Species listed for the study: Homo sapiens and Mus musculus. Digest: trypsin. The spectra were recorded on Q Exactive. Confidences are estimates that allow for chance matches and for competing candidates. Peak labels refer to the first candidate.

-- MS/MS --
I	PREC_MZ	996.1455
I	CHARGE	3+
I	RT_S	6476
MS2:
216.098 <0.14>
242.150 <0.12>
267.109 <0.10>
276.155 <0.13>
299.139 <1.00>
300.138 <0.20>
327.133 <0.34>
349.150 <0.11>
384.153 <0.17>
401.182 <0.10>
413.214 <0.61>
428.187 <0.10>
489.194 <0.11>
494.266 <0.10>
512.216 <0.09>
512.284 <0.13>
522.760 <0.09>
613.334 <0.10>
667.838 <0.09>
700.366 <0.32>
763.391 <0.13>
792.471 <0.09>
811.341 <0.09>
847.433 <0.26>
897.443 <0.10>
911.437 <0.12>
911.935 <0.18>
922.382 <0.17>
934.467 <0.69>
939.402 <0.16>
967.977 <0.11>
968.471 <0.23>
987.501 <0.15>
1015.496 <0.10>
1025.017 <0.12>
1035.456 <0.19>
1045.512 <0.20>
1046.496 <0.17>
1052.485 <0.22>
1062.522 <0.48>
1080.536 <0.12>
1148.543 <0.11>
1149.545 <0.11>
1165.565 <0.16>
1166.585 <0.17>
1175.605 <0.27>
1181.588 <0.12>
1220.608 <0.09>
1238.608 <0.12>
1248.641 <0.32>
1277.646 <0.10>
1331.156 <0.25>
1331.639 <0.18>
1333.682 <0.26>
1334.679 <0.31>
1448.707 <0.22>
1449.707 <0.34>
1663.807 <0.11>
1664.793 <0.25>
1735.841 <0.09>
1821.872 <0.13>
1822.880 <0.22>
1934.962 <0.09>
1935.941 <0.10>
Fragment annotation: 276.155 -> y(2) +EK | 413.214 -> y(3) +H | 512.284 -> y(4) +V | 613.334 -> y(5) +T | 700.366 -> y(6) +S | 847.433 -> y(7) +F | 934.467 -> y(8) +S | 1062.522 -> y(9) +Q | 1175.605 -> y(10) +L | 1333.682 -> y(12) +GT | 1448.707 -> y(13) +D | 1663.807 -> y(15) +SQ | 1821.872 -> y(17) +SA | 911.437 -> y(17)++ | 1934.962 -> y(18) +L | 967.977 -> y(18)++ | 327.133 -> b(2) +YY | 384.153 -> b(3) +G | 512.216 -> b(4) +Q | 811.341 -> b(7) +NGQ | 939.402 -> b(8) +Q | 1052.485 -> b(9) +I | 1165.565 -> b(10) +L | 494.266 -> y(4)-H2O | 1045.512 -> y(9)-NH3 | 522.760 -> y(9)-H2O++ | 922.382 -> b(8)-NH3 | 1035.456 -> b(9)-NH3 | 1148.543 -> b(10)-NH3 | 299.139 -> a(2) | 216.098 -> internal SQ | 242.150 -> internal QI | 267.109 -> internal HE | 349.150 -> internal YGQ | 428.187 -> internal QNGQ | 911.935 -> y(17)++ isotope | 968.471 -> y(18)++ isotope | 1149.545 -> b(10)-NH3 isotope | 1334.679 -> y(12) isotope | 1449.707 -> y(13) isotope | 1822.880 -> y(17) isotope
Candidates, best first:
  YYGQNGQQILSASQDGTLQSFSTVHEK	99%
Mods: none
Theoretical neutral mass: 2985.4104 Da
Explained intensity: 74%
Bond coverage: 19 of 26
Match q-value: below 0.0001
Observed mass: 2985.415 Da
Residues whose order the peaks leave open: N5-Q7, S11-A12, S13-Q14, G16-T17, E26-K27